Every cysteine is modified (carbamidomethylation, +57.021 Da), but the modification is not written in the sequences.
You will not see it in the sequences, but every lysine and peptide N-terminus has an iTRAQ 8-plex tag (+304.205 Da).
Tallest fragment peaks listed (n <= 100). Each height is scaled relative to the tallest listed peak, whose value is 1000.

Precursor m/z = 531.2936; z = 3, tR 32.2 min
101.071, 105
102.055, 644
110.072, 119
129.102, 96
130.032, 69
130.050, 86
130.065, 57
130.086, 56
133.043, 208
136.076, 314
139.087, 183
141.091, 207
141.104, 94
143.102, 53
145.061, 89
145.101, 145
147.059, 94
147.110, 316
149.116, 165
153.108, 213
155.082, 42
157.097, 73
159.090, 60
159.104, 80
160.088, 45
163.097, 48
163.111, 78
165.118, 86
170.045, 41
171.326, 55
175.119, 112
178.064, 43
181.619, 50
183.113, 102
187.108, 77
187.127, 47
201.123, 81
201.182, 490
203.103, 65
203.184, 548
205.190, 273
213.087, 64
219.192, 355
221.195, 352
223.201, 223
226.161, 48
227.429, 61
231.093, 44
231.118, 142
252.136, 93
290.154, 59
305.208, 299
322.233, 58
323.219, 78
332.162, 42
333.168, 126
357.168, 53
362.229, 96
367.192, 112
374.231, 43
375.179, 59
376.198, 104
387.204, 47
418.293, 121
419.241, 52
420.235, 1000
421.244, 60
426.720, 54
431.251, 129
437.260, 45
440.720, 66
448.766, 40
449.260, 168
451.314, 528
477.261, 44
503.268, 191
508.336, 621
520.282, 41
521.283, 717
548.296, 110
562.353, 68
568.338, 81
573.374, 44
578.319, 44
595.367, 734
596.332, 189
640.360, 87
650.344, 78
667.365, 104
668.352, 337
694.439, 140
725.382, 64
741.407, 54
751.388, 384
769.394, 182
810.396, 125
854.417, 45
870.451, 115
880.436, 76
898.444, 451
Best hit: N(deam)TFTEVSGK
Confidence: 99%
Mass error: -7.8 ppm
Bonds covered: 8 of 8
Measured neutral mass: 1590.859 Da
Order taken from the database: none
Annotated peaks:
  102.055 immonium E
  226.161 y1^2+
  305.208 intact tag
  420.235 b1
  451.314 y1
  503.268 b2-H2O
  508.336 y2
  521.283 b2
  595.367 y3
  640.360 a3
  650.344 b3-H2O
  668.352 b3
  694.439 y4
  741.407 a4
  751.388 b4-H2O
  769.394 b4
  880.436 b5-H2O
  898.444 b5

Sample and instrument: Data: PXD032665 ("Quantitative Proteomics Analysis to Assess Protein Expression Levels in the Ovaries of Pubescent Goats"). Sample source (organism): Capra hircus. Sample details: strain: Anhui white goat; material: ovary; itraq mix: prepubertal and pubertal ovaries. Peptides were generated by digestion with trypsin. Data acquired on Q Exactive HF.